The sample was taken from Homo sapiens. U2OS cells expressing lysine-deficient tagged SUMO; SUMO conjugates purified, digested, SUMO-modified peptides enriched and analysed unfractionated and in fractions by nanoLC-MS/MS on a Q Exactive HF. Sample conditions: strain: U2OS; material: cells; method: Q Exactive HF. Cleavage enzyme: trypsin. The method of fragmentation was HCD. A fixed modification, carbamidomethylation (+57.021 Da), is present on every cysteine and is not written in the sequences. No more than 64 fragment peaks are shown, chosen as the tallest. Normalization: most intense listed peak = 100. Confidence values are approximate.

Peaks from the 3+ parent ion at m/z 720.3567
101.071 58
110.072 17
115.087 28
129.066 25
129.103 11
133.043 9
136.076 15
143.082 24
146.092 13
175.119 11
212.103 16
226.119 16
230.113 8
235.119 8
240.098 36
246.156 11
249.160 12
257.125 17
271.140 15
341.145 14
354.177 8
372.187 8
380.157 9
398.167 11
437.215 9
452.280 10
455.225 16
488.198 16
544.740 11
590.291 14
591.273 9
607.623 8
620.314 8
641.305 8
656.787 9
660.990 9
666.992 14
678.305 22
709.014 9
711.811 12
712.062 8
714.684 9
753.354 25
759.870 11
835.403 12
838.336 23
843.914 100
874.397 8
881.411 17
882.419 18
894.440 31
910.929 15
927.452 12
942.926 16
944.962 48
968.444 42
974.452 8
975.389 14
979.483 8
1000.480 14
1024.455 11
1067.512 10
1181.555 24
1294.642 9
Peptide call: AAQTTPASHLNVSQYNTEAR, 0.99
Modifications: none; Formula: C90H143N29O33; Error: +3.7 ppm; Explained intensity: 57%; Protein's organism: Homo sapiens
Peak assignments: 843.914 y15²⁺; 101.071 Q immonium; 944.962 y17²⁺; 968.444 y8; 894.440 y16²⁺; 115.087 a2; 753.354 y6; 143.082 b2; 1181.555 y10; 882.419 y7 M+1; 881.411 y7; 110.072 H immonium; 455.225 b5-H2O; 271.140 b3; 136.076 Y immonium; 1000.480 y18-NH3²⁺; 590.291 y5; 835.403 y15-NH3²⁺; 246.156 y2; 175.119 y1; 759.870 y13²⁺; 1067.512 y9; 1294.642 y11; 714.684 prec-NH3³⁺; 230.113 y4-NH3²⁺; 372.187 b4; 354.177 b4-H2O; 620.314 int(PASHLN)